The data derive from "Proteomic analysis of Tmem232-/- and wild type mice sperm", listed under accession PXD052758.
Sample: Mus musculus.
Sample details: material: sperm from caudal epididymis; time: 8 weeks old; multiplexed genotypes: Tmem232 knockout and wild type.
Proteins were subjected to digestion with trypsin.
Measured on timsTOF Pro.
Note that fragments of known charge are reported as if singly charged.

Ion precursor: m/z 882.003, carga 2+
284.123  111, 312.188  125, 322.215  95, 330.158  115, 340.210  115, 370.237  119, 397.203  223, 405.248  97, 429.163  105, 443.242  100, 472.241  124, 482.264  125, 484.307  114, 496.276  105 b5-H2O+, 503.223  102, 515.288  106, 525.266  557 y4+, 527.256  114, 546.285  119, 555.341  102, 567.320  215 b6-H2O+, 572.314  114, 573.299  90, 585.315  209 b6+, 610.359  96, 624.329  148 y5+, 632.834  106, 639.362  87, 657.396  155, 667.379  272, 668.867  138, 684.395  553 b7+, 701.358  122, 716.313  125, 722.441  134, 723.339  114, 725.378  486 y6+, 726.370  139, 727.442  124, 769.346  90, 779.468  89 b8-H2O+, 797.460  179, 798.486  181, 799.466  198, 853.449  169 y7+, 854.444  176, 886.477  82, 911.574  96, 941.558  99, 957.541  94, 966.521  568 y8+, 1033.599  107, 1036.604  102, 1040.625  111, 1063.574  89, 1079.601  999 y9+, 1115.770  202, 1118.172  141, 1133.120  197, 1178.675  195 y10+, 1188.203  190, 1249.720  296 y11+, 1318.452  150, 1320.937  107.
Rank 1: LASLEAVLLQTVYNTK - 0.99
Modifications: none
Formula: C80H135N19O25
Calculated mass: 1761.9877 Da
Backbone bonds with an ion: 8 of 15
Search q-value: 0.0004
Protein match: Basement membrane-specific heparan sulfate proteoglycan core protein (Hspg2, Q05793)
Neutral mass: 1761.991 Da
Peptide ends: one end was not made by the enzyme